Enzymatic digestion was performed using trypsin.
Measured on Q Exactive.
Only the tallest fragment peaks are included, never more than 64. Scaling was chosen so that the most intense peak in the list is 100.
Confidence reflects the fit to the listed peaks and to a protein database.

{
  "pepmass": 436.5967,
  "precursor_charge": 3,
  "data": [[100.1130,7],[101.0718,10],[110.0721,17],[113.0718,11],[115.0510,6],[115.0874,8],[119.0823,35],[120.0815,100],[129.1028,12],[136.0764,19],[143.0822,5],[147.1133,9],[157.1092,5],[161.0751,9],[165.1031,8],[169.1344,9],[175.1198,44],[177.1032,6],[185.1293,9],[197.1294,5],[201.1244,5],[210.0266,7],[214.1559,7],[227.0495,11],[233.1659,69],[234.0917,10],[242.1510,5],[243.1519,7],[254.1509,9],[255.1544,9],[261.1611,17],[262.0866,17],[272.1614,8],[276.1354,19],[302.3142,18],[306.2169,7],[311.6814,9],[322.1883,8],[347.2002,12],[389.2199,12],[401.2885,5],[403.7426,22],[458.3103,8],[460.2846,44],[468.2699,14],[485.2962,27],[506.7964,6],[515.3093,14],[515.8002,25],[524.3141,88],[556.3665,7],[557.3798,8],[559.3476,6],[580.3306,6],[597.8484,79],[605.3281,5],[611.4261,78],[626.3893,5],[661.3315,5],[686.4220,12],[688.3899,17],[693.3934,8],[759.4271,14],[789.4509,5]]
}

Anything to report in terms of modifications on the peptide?
Negative.

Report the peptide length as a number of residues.
Its length is 11 residues.

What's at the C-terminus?
Arginine, symbol R.

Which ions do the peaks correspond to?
[(101.07, "immonium Q"), (110.07, "immonium H"), (120.08, "immonium F"), (157.11, "y1-H2O"), (175.12, "y1"), (185.13, "int LA"), (214.16, "int QL-CO"), (233.17, "a2"), (242.15, "int QL"), (243.15, "y4++"), (261.16, "b2"), (276.14, "int FQ"), (311.68, "y5++"), (322.19, "int LAH"), (347.20, "y6++"), (389.22, "b3"), (403.74, "y7++"), (460.28, "y8++"), (468.27, "y4-NH3"), (485.30, "y4"), (515.80, "y9-NH3++"), (524.31, "y9++"), (597.85, "y10++"), (605.33, "y5-NH3"), (686.42, "b6"), (693.39, "y6"), (789.45, "y7-NH3")]

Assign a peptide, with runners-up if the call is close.
IFQLLAHPGRR, probability 0.99

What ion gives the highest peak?
That's immonium F at m/z 120.0815, in other words the immonium ion of phenylalanine.